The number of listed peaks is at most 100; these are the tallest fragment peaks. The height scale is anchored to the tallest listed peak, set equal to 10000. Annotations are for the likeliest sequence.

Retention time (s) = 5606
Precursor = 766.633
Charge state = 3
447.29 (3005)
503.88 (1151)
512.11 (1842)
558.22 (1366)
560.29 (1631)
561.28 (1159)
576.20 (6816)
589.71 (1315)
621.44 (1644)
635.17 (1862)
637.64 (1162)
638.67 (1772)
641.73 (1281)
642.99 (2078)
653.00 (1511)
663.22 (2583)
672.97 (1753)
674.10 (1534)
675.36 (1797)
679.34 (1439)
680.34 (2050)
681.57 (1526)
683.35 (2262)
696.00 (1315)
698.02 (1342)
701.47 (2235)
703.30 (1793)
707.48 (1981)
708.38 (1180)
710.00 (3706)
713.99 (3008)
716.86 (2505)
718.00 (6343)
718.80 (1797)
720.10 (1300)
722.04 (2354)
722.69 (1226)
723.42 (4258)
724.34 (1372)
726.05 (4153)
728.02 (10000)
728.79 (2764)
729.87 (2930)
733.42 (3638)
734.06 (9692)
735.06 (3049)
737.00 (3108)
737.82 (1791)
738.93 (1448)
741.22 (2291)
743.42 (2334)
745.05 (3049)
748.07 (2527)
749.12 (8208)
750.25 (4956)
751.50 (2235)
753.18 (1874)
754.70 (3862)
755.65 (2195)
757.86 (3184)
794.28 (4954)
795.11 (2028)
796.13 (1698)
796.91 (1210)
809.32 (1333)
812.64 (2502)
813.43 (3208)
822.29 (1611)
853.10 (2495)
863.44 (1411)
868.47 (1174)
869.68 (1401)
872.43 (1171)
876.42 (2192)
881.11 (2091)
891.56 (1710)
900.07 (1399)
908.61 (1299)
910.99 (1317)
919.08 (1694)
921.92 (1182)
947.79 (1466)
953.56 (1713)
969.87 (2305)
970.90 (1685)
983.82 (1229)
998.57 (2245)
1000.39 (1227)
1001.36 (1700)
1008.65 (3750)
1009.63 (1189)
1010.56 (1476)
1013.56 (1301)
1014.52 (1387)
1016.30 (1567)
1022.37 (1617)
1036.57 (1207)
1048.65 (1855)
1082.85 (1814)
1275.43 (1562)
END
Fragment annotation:
- prec-H3PO4^3+, 734.06
- y5 or y10^2+, 576.20
- y7, 794.28
- y6, 723.42
- y13^2+, 726.05
- y4, 447.29
- b6-H2O, 663.22
- y15^2+ or b15-H2O^2+, 853.10
- y7 13C, 795.11
- b11^2+, 638.67
- y9, 1022.37
- b9, 1016.30
- y6 13C, 724.34
- y14^2+, 809.32
- b11-H3PO4^2+, 589.71
- y11^2+, 641.73
Top candidate: S[Phospho]PESLSS[Phospho]PAMEDLAM[Oxidation]EWGGK
Estimated confidence: very weak
Runners-up: SPES[Phospho]LSS[Phospho]PAMEDLAM[Oxidation]EWGGK, very weak; S[Phospho]PES[Phospho]LSSPAMEDLAM[Oxidation]EWGGK, very weak
Precursor neutral mass: 2296.877 Da

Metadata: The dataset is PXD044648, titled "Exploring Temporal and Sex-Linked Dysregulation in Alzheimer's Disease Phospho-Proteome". Species sampled: Mus musculus. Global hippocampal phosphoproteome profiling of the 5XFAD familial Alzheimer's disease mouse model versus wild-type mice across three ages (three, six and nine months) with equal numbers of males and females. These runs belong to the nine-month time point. Hippocampus lysed in 2% SDS with protease/phosphatase inhibitors, FASP digestion with LysC/trypsin, C18 desalting, TiO2 phosphopeptide enrichment; 300 ng injected, randomized; NanoAcquity UPLC with Orbitrap Elite LC-MS/MS. Recorded for this sample: material: hippocampus; time: 9 months of age; extract: TiO2-enriched phosphopeptides. For digestion, trypsin was used. Acquisition: CID on LTQ Orbitrap Elite. MS2 resolution: low (0.5 m/z tolerance).